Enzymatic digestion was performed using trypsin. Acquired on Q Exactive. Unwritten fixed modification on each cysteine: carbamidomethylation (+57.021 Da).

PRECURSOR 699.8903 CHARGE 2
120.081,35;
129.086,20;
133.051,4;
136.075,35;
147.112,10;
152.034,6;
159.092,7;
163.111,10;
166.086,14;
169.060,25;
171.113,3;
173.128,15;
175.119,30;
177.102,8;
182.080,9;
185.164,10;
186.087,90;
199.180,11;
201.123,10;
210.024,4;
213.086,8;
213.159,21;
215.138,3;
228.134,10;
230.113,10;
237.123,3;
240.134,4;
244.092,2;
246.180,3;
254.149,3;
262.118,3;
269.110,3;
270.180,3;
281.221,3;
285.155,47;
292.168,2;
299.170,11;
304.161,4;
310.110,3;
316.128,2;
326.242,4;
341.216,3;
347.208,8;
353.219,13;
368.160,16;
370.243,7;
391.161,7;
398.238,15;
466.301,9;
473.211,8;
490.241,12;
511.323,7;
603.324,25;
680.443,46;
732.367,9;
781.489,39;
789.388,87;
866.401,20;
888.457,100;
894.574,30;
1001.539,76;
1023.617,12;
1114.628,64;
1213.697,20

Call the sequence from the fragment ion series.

Precursor (2+) at m/z 699.8903: neutral mass 1397.766 Da.

Take water plus a proton (19.018) as the start and read the y series from the C-terminus:
y1 175.119: +156.101 = R
y2 304.161: +129.042 = E
y3 490.241: +186.080 = W
y4 603.324: +113.083 = L/I
y5 732.367: +129.043 = E
y6 789.388: +57.021 = G
y7 888.457: +99.069 = V
y8 1001.539: +113.082 = L/I
y9 1114.628: +113.089 = L/I
y10 1213.697: +99.069 = V
Between the last y ion and the whole peptide (MH+): 185.08 = a mass that would fit A + N, or G + Q

For the b series, read from the N-terminus and start from a proton (1.007):
b2 186.087: +185.080 = a mass that would fit A + N, or G + Q
b3 285.155: +99.068 = V
b4 398.238: +113.083 = L/I
b5 511.323: +113.085 = L/I

The steps fix [185.080 Da]VLLVGELWER, where a mass stands for residues that they leave open. Leu and Ile weigh the same, so both are written L.

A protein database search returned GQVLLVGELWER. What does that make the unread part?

- GQ: calculated 185.080, observed 185.080
Whole peptide: calculated 1397.767 Da, measured 1397.766.

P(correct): 99%
Ion assignments: {"y1": 175.12, "y2": 304.16, "y3": 490.24, "y4": 603.32, "y5": 732.37, "y6": 789.39, "y7": 888.46, "y8": 1001.54, "y9": 1114.63, "y10": 1213.70, "b2": 186.09, "b3": 285.16, "b4": 398.24, "b5": 511.32, "y3-NH3": 473.21, "b2-NH3": 169.06, "a4": 370.24, "int(VL-CO)": 185.16, "int(VL)": 213.16, "int(QV)": 228.13, "int(LVG)": 270.18, "int(WE)": 316.13, "int(VLL)": 326.24, "int(QVL)": 341.22, "imm(W)": 159.09}